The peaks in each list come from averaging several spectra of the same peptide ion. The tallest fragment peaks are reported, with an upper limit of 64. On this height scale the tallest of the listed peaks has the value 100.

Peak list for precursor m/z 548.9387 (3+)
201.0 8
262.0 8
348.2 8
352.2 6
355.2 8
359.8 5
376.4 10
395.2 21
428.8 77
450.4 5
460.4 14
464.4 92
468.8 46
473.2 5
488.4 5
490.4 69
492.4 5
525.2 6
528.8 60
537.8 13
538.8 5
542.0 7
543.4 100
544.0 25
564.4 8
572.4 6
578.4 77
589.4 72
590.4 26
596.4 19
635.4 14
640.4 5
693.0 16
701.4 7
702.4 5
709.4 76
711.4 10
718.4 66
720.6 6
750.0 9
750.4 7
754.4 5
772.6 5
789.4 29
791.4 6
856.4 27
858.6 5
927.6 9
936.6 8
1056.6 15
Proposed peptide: HDVPFLFAEVNNDK (0.99)
Modified residues: none; Cleavages seen: 10 of 13; Residues the ladder does not order: D2-V3, P4-F5, N12-D13
Assignments:
  352.2 b3
  355.2 b6^2
  359.8 y6^2
  376.4 y3
  395.2 y7^2
  428.8 b7^2
  464.4 b8^2
  468.8 y8^2
  473.2 y4-NH3
  490.4 y4
  528.8 b9^2
  543.4 p-H2O^3
  572.4 y5-NH3
  578.4 b10^2 or b5-H2O
  589.4 y5
  590.4 y5 13C
  596.4 b5
  635.4 b11^2
  701.4 y6-NH3
  709.4 b6
  718.4 y6
  750.0 b13^2
  754.4 y13^2
  789.4 y7
  856.4 b7
  927.6 b8
  936.6 y8
  1056.6 b9

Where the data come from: The sample originates from Danio rerio. Fragmentation was done with CID. The fragment scans are low resolution (about ±0.5 m/z).